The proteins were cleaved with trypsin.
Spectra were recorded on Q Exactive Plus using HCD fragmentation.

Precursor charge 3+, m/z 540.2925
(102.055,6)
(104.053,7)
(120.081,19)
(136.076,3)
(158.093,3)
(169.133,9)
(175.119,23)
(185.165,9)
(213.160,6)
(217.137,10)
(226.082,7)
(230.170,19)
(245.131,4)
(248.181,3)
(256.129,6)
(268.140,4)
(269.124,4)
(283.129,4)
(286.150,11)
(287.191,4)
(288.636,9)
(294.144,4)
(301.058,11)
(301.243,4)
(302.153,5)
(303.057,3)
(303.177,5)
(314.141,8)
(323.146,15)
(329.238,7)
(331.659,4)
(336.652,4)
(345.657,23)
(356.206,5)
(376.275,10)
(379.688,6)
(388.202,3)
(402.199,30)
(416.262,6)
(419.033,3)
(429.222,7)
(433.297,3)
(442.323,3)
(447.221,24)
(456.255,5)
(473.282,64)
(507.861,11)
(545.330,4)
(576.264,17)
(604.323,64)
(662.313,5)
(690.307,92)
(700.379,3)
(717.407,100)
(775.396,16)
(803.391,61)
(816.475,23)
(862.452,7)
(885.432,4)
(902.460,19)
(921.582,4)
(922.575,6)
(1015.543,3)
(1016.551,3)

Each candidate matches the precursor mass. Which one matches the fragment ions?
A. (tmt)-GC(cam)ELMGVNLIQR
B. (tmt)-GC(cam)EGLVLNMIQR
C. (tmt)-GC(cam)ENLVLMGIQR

Best fit: C
Match counts for b and y ions: 6 for A, 6 for B and 14 for C.

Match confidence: confident
Marked peaks: 717.407 (y6) | 690.307 (b4) | 473.282 (y4) | 604.323 (y5) | 803.391 (b5) | 447.221 (b2) | 816.475 (y7) | 175.119 (y1) | 902.460 (b6) | 230.170 (cleaved tag) | 576.264 (b3) | 775.396 (a5) | 286.150 (y2-NH3) | 217.137 (internal LM-CO) | 185.165 (internal LV-CO) | 104.053 (immonium M) | 102.055 (immonium E) | 213.160 (internal LV) | 416.262 (y3) | 302.153 (internal LMG) | 303.177 (y2) | 662.313 (a4) | 456.255 (y4-NH3) | 287.191 (b1) | 245.131 (internal LM) | 885.432 (b6-NH3) | 700.379 (y6-NH3) | 1016.551 (b7+i) | 1015.543 (b7) | 158.093 (y1-NH3)